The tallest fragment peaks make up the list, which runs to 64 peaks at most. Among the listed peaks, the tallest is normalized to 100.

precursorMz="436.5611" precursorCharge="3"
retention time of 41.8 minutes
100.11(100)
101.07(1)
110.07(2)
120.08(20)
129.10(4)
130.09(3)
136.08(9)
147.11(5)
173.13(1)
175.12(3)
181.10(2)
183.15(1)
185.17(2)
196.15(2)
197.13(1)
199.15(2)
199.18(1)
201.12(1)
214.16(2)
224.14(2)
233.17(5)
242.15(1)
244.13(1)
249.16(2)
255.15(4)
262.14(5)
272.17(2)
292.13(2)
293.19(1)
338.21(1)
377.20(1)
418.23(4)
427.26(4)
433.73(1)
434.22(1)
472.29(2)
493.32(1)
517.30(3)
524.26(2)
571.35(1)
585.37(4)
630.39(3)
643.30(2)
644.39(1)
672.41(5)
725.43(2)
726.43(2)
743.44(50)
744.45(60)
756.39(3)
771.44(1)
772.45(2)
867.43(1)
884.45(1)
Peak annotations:
101.07: imm. Q
110.07: imm. H
120.08: imm. F
129.10: y(1)-H2O+
130.09: y(1)-NH3+
136.08: imm. Y
147.11: y(1)+
233.17: a(2)+
377.20: y(3)+
433.73: y(7)-H2O++
434.22: y(7)-NH3++
524.26: y(8)++
643.30: y(5)+
756.39: y(6)+
867.43: y(7)-NH3+
884.45: y(7)+
Candidate peptides:
1. FLYQLHETEK 99%
Modified residues: none
Molecular formula: C61H90N14O18
Backbone bonds with an ion: 6 of 9
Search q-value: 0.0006
Order taken from the database: F1-L2, H6-E7, T8-E9

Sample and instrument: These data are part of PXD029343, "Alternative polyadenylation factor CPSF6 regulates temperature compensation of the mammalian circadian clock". The analysed material came from Homo sapiens. Recorded for this sample: strain: U-2 OS; material: cells. Cleaved with trypsin. For these measurements the instrument was Q Exactive HF and fragmentation was done by HCD.